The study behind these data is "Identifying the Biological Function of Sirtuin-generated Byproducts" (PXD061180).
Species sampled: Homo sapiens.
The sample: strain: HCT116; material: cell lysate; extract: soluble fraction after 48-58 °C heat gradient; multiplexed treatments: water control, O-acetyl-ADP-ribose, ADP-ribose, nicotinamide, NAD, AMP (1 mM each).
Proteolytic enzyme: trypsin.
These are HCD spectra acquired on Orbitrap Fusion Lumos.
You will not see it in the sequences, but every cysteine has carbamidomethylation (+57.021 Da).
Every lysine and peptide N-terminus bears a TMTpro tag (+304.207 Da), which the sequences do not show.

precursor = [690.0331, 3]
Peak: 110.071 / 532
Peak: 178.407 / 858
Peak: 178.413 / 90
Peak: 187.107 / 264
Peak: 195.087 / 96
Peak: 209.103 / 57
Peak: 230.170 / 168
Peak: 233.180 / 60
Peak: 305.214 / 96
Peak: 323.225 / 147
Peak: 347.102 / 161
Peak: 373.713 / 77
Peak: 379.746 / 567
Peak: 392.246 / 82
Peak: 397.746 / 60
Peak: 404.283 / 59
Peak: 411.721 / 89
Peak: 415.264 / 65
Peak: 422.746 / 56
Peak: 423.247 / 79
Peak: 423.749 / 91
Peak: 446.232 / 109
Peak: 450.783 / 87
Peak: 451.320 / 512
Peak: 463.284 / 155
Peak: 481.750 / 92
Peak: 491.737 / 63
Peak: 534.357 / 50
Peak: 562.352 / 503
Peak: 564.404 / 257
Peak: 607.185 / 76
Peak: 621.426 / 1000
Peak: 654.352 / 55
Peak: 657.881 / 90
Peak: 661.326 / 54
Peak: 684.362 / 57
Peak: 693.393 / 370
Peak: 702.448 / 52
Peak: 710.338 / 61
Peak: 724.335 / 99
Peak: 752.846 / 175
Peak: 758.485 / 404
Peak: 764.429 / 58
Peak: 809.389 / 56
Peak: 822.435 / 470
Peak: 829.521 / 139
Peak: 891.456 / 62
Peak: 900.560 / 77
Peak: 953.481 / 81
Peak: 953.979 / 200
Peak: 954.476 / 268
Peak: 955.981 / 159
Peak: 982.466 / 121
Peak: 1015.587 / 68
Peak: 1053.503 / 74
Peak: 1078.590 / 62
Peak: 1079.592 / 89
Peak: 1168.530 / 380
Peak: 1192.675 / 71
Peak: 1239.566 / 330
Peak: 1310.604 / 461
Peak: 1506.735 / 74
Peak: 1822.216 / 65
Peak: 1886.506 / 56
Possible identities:
1. SAVMECADAAHGLK - almost certain, 99%
Chemical formula: C75[13C]14H148N20[15N]4O27S2
Calculated monoisotopic mass: 2067.0738 Da
Precursor mass error: +1.8 ppm
Share of listed intensity explained: 68%
Protein: GMP reductase 2 (GMPR2, Q9P2T1)
Taxon: Homo sapiens
Observed mass: 2067.077 Da
Peptide ends: one end was not made by the enzyme
Residues the ladder does not order: none
Peak labels:
451.320 → y1
564.404 → y2
621.426 → y3
758.485 → y4
379.746 → y4^2
829.521 → y5
415.264 → y5^2
900.560 → y6
450.783 → y6^2
1015.587 → y7
1506.735 → y11
392.246 → b1
463.284 → b2
562.352 → b3
693.393 → b4
822.435 → b5
982.466 → b6
1053.503 → b7
1168.530 → b8
1239.566 → b9
1310.604 → b10
724.335 → b11^2
752.846 → b12^2
809.389 → b13^2
534.357 → a3
954.476 → a6
684.362 → p-NH3^3
195.087 → int(HG)
209.103 → int(AH)
347.102 → int(CAD)
110.071 → imm. H
305.214 → tag ion